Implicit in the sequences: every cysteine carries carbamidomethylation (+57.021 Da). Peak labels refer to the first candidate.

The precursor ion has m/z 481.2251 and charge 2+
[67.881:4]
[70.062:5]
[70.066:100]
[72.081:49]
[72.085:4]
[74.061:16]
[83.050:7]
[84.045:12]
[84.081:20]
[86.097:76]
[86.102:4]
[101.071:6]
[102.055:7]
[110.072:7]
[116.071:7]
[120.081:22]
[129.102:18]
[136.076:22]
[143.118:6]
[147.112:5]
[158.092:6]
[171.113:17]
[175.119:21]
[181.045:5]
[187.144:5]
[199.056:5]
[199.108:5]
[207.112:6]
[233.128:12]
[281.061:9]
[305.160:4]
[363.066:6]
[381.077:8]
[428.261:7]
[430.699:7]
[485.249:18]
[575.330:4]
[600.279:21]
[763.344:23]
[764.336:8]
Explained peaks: 175.119 y1 | 485.249 y3 | 600.279 y4 | 763.344 y5 | 430.699 y6²⁺ | 199.108 b2 | 158.092 y1-NH3 | 305.160 y2-NH3 | 74.061 a1 | 171.113 a2 | 70.066 imm(P) | 120.081 imm(F) | 136.076 imm(Y)
Sequence: TPYDYFR
Estimated probability: 99%
Modified residues: none
Elemental formula: C46H60N10O13
Calculated mass: 960.4341 Da
Intensity explained: 47%
Bond coverage: 5 of 6
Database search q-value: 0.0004
Observed mass: 960.436 Da
Order not fixed by the main ion series: Y5-F6

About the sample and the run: The proteins were cleaved with trypsin. Measured on Q Exactive (HCD).